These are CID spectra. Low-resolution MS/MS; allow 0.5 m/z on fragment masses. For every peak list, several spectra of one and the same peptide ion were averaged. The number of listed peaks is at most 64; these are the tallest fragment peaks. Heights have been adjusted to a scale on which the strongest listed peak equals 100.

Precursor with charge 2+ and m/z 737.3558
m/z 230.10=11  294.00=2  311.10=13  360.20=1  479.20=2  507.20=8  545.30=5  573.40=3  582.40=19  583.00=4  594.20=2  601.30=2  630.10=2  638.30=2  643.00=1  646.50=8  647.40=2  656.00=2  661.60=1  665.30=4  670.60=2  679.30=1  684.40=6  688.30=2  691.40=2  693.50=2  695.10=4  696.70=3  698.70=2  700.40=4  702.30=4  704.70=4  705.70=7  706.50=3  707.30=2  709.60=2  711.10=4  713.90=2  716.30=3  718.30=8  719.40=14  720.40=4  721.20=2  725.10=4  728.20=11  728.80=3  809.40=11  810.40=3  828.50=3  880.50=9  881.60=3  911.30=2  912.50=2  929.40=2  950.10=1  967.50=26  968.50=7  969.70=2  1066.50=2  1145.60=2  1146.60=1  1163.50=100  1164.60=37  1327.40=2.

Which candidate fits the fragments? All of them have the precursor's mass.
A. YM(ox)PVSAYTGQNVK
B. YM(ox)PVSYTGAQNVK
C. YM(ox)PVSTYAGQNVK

Best fit: A

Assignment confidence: 99%
Peak annotations: {"y3": 360.20, "y5": 545.30, "y7": 809.40, "y8": 880.50, "y9": 967.50, "y11": 1163.50, "y11++": 582.40, "y12++": 656.00, "b2": 311.10, "b4": 507.20, "b6": 665.30, "b7": 828.50, "b8": 929.40, "y11-H2O": 1145.60, "b8-H2O": 911.30, "prec-H2O++": 728.20, "y8 iso1": 881.60, "y11 iso1": 1164.60}